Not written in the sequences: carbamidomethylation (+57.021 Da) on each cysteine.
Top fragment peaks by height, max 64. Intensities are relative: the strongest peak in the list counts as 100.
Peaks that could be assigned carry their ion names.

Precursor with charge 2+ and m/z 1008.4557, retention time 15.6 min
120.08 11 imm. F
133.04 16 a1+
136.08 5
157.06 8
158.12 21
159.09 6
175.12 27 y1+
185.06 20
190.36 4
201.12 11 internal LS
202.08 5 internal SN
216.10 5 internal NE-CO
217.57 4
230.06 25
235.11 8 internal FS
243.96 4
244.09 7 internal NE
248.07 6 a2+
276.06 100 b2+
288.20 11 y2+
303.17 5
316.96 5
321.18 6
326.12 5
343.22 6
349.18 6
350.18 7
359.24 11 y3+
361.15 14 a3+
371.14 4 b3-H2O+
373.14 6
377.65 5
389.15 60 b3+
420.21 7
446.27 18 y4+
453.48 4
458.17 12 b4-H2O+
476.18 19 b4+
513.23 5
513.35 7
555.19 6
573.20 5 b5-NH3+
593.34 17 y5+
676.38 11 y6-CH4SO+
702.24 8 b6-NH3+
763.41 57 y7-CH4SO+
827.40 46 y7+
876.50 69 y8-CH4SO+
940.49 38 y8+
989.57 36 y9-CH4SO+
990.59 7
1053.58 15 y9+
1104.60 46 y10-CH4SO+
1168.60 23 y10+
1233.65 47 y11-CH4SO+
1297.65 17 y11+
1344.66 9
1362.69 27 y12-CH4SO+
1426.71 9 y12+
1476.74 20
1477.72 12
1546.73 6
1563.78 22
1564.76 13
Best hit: CDLSNEEDILSM[Oxidation]FSAIR (near certain, 99%)
Modifications: oxidation on M12
Error: -0.4 ppm
Bond coverage: 14 of 16
Neutral mass: 2014.897 Da
Residues whose order the peaks leave open: C1-D2, S11-M12

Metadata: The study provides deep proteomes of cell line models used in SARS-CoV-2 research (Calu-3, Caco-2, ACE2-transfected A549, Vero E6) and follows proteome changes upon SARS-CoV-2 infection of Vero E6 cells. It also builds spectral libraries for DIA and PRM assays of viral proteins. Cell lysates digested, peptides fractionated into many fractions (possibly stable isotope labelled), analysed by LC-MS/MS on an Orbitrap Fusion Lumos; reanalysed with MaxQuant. Sample details: material: cells. Digestion protease: trypsin. The instrument was Orbitrap Fusion Lumos.